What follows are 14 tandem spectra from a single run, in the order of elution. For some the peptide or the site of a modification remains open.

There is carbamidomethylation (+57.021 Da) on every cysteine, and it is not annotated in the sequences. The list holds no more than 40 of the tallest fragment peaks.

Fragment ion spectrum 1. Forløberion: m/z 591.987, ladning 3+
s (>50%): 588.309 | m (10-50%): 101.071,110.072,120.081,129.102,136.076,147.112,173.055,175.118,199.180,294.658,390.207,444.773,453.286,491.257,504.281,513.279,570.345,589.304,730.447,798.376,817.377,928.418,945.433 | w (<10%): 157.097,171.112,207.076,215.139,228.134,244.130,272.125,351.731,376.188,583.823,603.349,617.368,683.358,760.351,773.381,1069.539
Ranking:
1. IIKDFIVQGGDPTGTGR 0.99
Peak identities: imm. Q (101.071) | imm. F (120.081) | internal GD (173.055) | y1+ (175.118) | a2+ (199.180) | internal VQ (228.134) | internal KD (244.130) | y6++ (294.658) | internal DFI (376.188) | y4+ (390.207) | y5+ (491.257) | internal IKDF (504.281) | y6+ (588.309) | b5+ (617.368) | b6+ (730.447) | y8+ (760.351) | y9+ (817.377) | y10-NH3+ (928.418) | y10+ (945.433)

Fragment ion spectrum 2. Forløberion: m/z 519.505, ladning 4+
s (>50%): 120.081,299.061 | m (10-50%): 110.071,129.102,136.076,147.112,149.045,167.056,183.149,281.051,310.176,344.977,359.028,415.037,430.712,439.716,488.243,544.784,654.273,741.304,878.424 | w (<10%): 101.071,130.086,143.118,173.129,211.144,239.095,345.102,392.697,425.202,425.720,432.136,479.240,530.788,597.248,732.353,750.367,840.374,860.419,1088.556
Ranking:
1. GVHFHATQPLFVSGGDDYK 0.99
Peak identities: imm. Q (101.071) | imm. H (110.071) | imm. F (120.081) | a2+ (129.102) | y1-NH3+ (130.086) | imm. Y (136.076) | y1+ (147.112) | internal PL-CO (183.149) | internal PL (211.144) | y2+ (310.176) | internal GGDD (345.102) | y3+ (425.202) | b8-H2O++ (430.712) | b8++ (439.716) | b9-H2O++ (479.240) | b9++ (488.243) | b10++ (544.784) | y5+ (597.248) | y6+ (654.273) | b7-H2O+ (732.353) | y7+ (741.304) | b7+ (750.367) | y8+ (840.374) | b8-H2O+ (860.419) | b8+ (878.424) | b10+ (1088.556)

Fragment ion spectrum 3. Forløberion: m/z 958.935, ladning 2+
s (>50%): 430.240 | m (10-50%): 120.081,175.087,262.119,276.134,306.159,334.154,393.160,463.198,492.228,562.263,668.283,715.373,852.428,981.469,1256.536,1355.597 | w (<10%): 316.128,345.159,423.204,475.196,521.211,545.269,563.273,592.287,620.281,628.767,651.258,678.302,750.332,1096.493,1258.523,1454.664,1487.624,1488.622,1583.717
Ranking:
1. FWEVVCDEHGIDPTGR 0.99
Peak identities: imm. F (120.081) | a2+ (306.159) | internal WE (316.128) | b2+ (334.154) | y4+ (430.240) | b3+ (463.198) | y5+ (545.269) | b4+ (562.263) | y11++ (628.767) | y12++ (678.302) | y7+ (715.373) | y8+ (852.428) | y9+ (981.469) | y10+ (1096.493) | y11+ (1256.536) | y12+ (1355.597) | y13+ (1454.664) | b12+ (1487.624) | y14+ (1583.717)

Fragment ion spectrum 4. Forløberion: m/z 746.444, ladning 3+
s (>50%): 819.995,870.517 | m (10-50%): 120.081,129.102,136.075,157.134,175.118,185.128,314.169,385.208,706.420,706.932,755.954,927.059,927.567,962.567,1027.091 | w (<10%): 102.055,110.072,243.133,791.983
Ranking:
1. ALEALTGAVFQRPPLISAVKR 0.90
Peak identities: imm. E (102.055) | imm. F (120.081) | a2+ (157.134) | y1+ (175.118) | b2+ (185.128) | internal LE (243.133) | b3+ (314.169) | b4+ (385.208) | y12++ (706.420) | y13++ (755.954) | y15++ (819.995) | y16++ (870.517) | y17++ (927.059) | y17++ isotope (927.567) | y18++ (962.567) | y19++ (1027.091)

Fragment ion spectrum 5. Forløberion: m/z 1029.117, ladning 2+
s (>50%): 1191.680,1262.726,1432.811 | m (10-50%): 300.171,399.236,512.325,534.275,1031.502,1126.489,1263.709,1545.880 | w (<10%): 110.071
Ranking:
1. WLVLIGIAPGAPERPQLVK 0.90
Peak identities: b2+ (300.171) | b3+ (399.236) | b4+ (512.325) | y11+ (1191.680) | y12+ (1262.726) | y14+ (1432.811)

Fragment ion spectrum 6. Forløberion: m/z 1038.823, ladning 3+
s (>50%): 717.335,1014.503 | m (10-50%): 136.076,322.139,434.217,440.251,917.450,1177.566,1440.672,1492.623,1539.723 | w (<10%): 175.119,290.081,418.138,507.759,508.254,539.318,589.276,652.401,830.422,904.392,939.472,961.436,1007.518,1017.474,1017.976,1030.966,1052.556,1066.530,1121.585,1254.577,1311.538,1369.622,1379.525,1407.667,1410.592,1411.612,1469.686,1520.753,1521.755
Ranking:
1. SAYFPVKDVIDGDLCEQFP[Oxidation]SLPADMQR 0.90
Peak identities: imm. Y (136.076) | y1+ (175.119) | internal CE (290.081) | b3+ (322.139) | internal CEQ (418.138) | y3+ (434.217) | internal PVKDVI (652.401) | y6+ (717.335) | y7+ (830.422) | y8+ (917.450) | b9+ (1007.518) | y10+ (1177.566) | b13+ (1407.667) | y25-H2O++ (1469.686) | b14+ (1520.753)
Probably mixed in: VSGPVVVADGMGGAAMYELVR (2+), giving b5+ (440.251) | b6+ (539.318) | y10+ (1066.530) | y13+ (1369.622) | y15+ (1539.723)

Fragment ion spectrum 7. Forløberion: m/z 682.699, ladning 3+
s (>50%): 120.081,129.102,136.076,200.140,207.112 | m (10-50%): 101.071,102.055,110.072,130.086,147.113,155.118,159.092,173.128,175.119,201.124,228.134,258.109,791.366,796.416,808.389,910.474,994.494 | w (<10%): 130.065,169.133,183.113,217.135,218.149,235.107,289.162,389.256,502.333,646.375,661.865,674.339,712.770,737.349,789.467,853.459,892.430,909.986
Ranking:
1. NLNLMEWDKLWTINKK 0.85
Peak identities: imm. E (102.055) | y1-H2O+ (129.102) | y1-NH3+ (130.086) | y1+ (147.113) | imm. W (159.092) | a2+ (200.140) | b2+ (228.134) | y3+ (389.256) | y4+ (502.333) | y6+ (789.467) | y12++ (796.416) | y14++ (909.986)

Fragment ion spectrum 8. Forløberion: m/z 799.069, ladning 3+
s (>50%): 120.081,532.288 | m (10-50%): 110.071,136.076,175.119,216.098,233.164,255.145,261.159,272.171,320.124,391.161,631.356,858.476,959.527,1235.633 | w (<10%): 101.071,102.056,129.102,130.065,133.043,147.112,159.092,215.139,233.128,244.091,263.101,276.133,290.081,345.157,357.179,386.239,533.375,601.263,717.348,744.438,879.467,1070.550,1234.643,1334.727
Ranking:
1. FDGAINVDVTEFQTNLVPYPR 0.50
2. FDGALNVDVTEFQTNLVPYPR 0.50
Peak identities, assuming the first: imm. Q (101.071) | imm. E (102.056) | imm. F (120.081) | imm. Y (136.076) | y1+ (175.119) | internal TN (216.098) | internal DGA (244.091) | y2-NH3+ (255.145) | b2+ (263.101) | y2+ (272.171) | internal FQ (276.133) | b3+ (320.124) | b4+ (391.161) | y4+ (532.288) | b6-NH3+ (601.263) | y5+ (631.356) | b7+ (717.348) | y6+ (744.438) | y7+ (858.476) | y8+ (959.527) | y9-NH3+ (1070.550) | y10+ (1234.643)

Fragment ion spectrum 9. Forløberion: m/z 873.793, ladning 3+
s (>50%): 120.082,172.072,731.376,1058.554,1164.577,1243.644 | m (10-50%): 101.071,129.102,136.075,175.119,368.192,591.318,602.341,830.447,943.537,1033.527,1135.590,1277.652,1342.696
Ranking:
1. LQVEHPVTEMIVGQDLVEWQIR 0.90
Peak identities: imm. Q (101.071) | y1+ (175.119) | y4+ (602.341) | y5+ (731.376) | y6+ (830.447) | y7+ (943.537) | b9+ (1033.527) | y8+ (1058.554) | b10+ (1164.577) | y10+ (1243.644) | b11+ (1277.652) | y11+ (1342.696)

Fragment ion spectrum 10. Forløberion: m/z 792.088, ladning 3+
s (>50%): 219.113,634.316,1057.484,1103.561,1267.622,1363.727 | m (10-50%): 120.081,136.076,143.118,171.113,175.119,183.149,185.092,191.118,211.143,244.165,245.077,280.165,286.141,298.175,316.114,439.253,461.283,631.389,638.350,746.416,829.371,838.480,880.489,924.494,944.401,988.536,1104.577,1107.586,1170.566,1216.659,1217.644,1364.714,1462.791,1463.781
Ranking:
1. VADELSPSIVFIDEIDAVGTKR 0.99
Peak identities: imm. F (120.081) | a2+ (143.118) | b2+ (171.113) | y1+ (175.119) | internal LSP-H2O (280.165) | b3+ (286.141) | internal LSP (298.175) | internal ADE (316.114) | y4+ (461.283) | y6+ (631.389) | y7+ (746.416) | y16++ (880.489) | y9+ (988.536) | y10+ (1103.561) | y11+ (1216.659) | y12+ (1363.727) | y13+ (1462.791)

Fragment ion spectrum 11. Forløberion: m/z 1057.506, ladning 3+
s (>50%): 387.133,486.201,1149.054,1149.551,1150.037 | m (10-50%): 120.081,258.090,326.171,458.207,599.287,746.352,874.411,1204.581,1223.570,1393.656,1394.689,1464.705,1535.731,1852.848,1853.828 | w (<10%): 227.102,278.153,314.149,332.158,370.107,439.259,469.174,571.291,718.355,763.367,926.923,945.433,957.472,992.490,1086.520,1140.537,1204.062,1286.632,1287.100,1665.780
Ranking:
1. CPEVLFQPSFIGMEAAGIHETTYNSIMK 0.99
Peak identities: imm. F (120.081) | internal PE (227.102) | b2+ (258.090) | y2+ (278.153) | internal PSF-H2O (314.149) | internal PEV (326.171) | internal PSF (332.158) | b3+ (387.133) | a4+ (458.207) | b4+ (486.201) | a5+ (571.291) | b5+ (599.287) | a6+ (718.355) | b6+ (746.352) | b7+ (874.411) | y17++ (926.923) | y8+ (957.472) | y9+ (1086.520) | y21-NH3++ (1140.537) | y21++ (1149.054) | b21-NH3++ (1149.551) | y22-H2O++ (1204.062) | y22-NH3++ (1204.581) | y10+ (1223.570) | y23++ (1286.632) | y12+ (1393.656) | y13+ (1464.705) | y14+ (1535.731) | y17+ (1852.848)

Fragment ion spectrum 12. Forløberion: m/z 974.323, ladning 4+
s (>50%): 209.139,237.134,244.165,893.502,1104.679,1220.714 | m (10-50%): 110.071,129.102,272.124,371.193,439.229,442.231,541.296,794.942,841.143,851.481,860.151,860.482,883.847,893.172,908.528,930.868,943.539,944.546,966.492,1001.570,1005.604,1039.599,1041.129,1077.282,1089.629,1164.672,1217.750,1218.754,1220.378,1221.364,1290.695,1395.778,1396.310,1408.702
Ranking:
1. HVLLAIRNDEELGKLLAGVTIAHGGVLPNINPVLLPK 0.90
Peak identities: imm. H (110.071) | y1-H2O+ (129.102) | a2+ (209.139) | b2+ (237.134) | y2+ (244.165) | internal PNIN (439.229) | b14++ (794.942) | b24+++ (841.143) | b15++ (851.481) | b25+++ (860.151) | b25+++ isotope (860.482) | b26+++ (893.172) | b26+++ isotope (893.502) | b27+++ (930.868) | b17++ (943.539) | y10+ (1104.679) | y11+ (1217.750) | y11+ isotope (1218.754)

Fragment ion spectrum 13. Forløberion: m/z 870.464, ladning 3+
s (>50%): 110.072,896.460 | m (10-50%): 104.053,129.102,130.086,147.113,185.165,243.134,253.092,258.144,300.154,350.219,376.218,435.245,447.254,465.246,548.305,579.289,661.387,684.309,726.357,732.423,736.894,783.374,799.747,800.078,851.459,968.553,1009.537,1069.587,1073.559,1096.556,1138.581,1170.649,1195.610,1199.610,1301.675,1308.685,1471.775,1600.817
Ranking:
1. VIHDNFGIIEGLMTTVHAITATQK 0.99
Peak identities: imm. M (104.053) | imm. H (110.072) | y1-H2O+ (129.102) | y1-NH3+ (130.086) | y1+ (147.113) | a2+ (185.165) | internal IE (243.134) | internal HD (253.092) | y2-NH3+ (258.144) | internal IEG (300.154) | b3+ (350.219) | y3+ (376.218) | y8++ (435.245) | y4+ (447.254) | b4+ (465.246) | y5+ (548.305) | b5+ (579.289) | y6+ (661.387) | b6+ (726.357) | y7+ (732.423) | b7+ (783.374) | y22+++ (799.747) | y22+++ isotope (800.078) | y8-H2O+ (851.459) | b8+ (896.460) | y9+ (968.553) | b9+ (1009.537) | y10+ (1069.587) | b20-NH3++ (1073.559) | b10+ (1138.581) | y11+ (1170.649) | b11+ (1195.610) | y12+ (1301.675) | b12+ (1308.685) | y14+ (1471.775) | y15+ (1600.817)

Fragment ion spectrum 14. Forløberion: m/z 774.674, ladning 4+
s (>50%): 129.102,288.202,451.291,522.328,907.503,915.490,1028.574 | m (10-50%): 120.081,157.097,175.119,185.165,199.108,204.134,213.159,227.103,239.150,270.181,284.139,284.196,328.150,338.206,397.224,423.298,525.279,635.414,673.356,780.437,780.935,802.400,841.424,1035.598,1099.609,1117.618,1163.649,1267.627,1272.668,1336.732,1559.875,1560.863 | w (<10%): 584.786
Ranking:
1. GVLPETVGEGTHFLVPWLQKPFIFDIR 0.90
Peak identities: imm. F (120.081) | a2+ (129.102) | b2+ (157.097) | y1+ (175.119) | b3+ (270.181) | y2+ (288.202) | internal PET (328.150) | internal PWL (397.224) | internal PWLQ (525.279) | y12++ (780.437) | y12++ isotope (780.935) | y7+ (907.503) | y16++ (1028.574) | y8+ (1035.598) | y9+ (1163.649) | y12+ (1559.875)

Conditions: Proteolytic enzyme: trypsin. The data come from Q Exactive.